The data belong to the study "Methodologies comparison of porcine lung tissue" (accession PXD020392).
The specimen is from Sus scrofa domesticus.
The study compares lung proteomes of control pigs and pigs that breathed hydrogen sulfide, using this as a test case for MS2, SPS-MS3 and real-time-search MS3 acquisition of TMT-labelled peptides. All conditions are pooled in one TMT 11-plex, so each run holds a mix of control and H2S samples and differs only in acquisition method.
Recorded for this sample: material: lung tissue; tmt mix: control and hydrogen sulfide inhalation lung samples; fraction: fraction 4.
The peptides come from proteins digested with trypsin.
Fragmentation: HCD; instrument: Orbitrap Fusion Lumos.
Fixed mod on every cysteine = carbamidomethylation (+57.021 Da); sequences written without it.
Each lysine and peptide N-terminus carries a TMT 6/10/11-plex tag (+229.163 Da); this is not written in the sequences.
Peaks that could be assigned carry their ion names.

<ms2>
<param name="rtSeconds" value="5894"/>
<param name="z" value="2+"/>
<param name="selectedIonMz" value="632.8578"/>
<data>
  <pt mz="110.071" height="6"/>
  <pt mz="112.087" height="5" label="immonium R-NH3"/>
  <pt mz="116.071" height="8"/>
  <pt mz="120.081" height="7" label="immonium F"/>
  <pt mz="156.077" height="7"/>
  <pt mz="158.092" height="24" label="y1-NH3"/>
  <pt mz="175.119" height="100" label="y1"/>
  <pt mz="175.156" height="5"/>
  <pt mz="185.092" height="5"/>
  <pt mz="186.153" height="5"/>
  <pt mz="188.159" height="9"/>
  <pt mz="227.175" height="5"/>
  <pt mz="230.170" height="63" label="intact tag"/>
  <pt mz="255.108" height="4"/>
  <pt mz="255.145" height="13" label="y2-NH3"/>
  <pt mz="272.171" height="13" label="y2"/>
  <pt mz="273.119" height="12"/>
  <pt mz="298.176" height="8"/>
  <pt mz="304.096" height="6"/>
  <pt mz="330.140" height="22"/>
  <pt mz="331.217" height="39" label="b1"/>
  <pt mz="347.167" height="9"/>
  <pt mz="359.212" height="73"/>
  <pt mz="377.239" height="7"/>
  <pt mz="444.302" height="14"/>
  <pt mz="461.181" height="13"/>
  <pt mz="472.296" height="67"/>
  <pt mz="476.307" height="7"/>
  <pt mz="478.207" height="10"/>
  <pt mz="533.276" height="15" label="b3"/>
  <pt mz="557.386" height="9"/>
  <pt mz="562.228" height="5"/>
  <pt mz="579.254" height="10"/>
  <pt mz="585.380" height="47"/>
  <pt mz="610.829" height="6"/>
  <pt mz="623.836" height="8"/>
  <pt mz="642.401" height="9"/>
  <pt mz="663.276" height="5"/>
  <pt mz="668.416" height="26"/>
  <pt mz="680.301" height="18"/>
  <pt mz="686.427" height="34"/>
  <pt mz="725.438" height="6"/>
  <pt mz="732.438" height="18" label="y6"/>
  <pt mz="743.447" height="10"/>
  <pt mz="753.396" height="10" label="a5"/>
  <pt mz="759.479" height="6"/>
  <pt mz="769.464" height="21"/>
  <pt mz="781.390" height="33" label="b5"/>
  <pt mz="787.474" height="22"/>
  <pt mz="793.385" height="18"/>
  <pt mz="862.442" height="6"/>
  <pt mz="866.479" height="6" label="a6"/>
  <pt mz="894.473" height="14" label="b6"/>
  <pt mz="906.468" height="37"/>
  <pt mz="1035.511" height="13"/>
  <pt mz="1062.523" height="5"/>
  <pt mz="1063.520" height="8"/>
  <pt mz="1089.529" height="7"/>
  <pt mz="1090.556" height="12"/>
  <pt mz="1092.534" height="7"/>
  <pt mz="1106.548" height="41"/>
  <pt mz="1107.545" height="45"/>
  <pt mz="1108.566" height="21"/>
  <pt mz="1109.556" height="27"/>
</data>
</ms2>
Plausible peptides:
1. TSDTFLVPR (very high, 99%)
PTMs: only the fixed ones | Elemental formula: C54[13C]4H94N13[15N]O17 | Calculated mass: 1263.7026 Da | Error: -1.2 ppm | Cleavages seen: 6 of 8 | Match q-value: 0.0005 | Observed mass: 1263.701 Da | Order not fixed by the main ion series: S2-D3, T4-F5
Further peaks fit a co-eluting peptide: ELLTTMGDR/2 at m/z 632.84, with 347.167 (y3), 472.296 (b2), 478.207 (y4), 579.254 (y5), 585.380 (b3), 680.301 (y6), 686.427 (b4), 787.474 (b5), 793.385 (y7), 906.468 (y8), 1090.556 (b8)